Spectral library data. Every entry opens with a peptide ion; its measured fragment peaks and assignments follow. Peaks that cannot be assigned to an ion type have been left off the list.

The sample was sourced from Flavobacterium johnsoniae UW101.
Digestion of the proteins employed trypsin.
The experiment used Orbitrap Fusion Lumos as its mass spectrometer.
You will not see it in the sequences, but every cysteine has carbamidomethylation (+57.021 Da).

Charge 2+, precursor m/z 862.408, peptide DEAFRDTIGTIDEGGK
1. [147.112, 31] [y(1)]
2. [186.123, 9] [y(2)-H2O]
3. [204.133, 39] [y(2)]
4. [217.081, 9] [a(2)]
5. [245.076, 21] [b(2)]
6. [261.155, 75] [y(3)]
7. [316.113, 16] [b(3)]
8. [372.186, 50] [y(4)-H2O]
9. [390.197, 62] [y(4)]
10. [487.213, 10] [y(5)-H2O]
11. [505.223, 41] [y(5)]
12. [618.308, 12] [y(6)]
13. [619.282, 12] [b(5)]
14. [734.306, 14] [b(6)]
15. [740.373, 14] [y(14)²⁺]
16. [776.374, 33] [y(8)]
17. [804.894, 27] [y(15)²⁺]
18. [835.354, 20] [b(7)]
19. [853.401, 16] [p-H2O²⁺]
20. [853.901, 24] [p-NH3²⁺]
21. [920.441, 16] [a(8)]
22. [948.437, 21] [b(8)]
23. [1005.457, 16] [b(9)]
24. [1078.511, 10] [a(10)]
25. [1088.496, 13] [b(10)-H2O]
26. [1089.500, 13] [b(10)-H2O 13C]
27. [1105.539, 10] [y(11)]
28. [1106.505, 36] [b(10)]
29. [1191.593, 35] [a(11)]
30. [1219.588, 29] [b(11)]
31. [1334.613, 100] [b(12)]
32. [1463.656, 26] [b(13)]
33. [1520.670, 16] [b(14)]
34. [1577.691, 17] [b(15)]
Match confidence: very high

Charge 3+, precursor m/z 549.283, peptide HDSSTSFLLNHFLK
1. [147.113, 32] [y(1)]
2. [253.093, 41] [b(2)]
3. [285.134, 20] [internal HF]
4. [299.117, 20] [b(6)-H2O²⁺]
5. [340.125, 21] [b(3)]
6. [399.178, 19] [internal NHF]
7. [407.266, 29] [y(3)]
8. [442.773, 14] [y(7)²⁺]
9. [510.195, 26] [b(5)-H2O]
10. [512.263, 34] [internal LNHF]
11. [528.207, 16] [b(5)]
12. [544.323, 32] [y(4)]
13. [597.227, 98] [b(6)-H2O]
14. [615.237, 68] [b(6)]
15. [620.293, 16] [b(11)²⁺]
16. [658.369, 59] [y(5)]
17. [734.306, 23] [a(7)]
18. [744.295, 52] [b(7)-H2O]
19. [754.427, 25] [y(6)-NH3]
20. [762.306, 75] [b(7)]
21. [771.451, 100] [y(6)]
22. [875.391, 47] [b(8)]
23. [884.537, 57] [y(7)]
24. [1031.614, 20] [y(8)]
25. [1102.517, 29] [b(10)]
Match confidence: very high

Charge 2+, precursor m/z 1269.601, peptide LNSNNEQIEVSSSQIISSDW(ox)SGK
1. [204.134, 8] [y(2)]
2. [228.134, 5] [b(2)]
3. [291.166, 14] [y(3)]
4. [316.125, 5] [internal NSN]
5. [347.134, 5] [internal W(ox)SG]
6. [445.169, 5] [internal SNNE]
7. [475.230, 100] [y(4)-H2O]
8. [485.236, 5] [internal NEQI]
9. [493.239, 15] [y(4)]
10. [526.226, 8] [b(5)-NH3]
11. [608.267, 11] [y(5)]
12. [655.267, 6] [b(6)-NH3]
13. [672.297, 10] [b(6)]
14. [695.299, 14] [y(6)]
15. [764.323, 9] [y(7)-H2O]
16. [782.331, 67] [y(7)]
17. [800.353, 8] [b(7)]
18. [895.415, 36] [y(8)]
19. [1008.497, 10] [y(9)]
20. [1025.456, 7] [b(9)-NH3]
21. [1136.556, 5] [y(10)]
22. [1223.588, 9] [y(11)]
23. [1310.623, 11] [y(12)]
24. [1379.635, 7] [y(13)-H2O]
25. [1397.650, 33] [y(13)]
26. [1496.721, 11] [y(14)]
27. [1625.757, 14] [y(15)]
28. [1738.839, 5] [y(16)]
29. [1739.845, 8] [b(16)-NH3]
Match confidence: high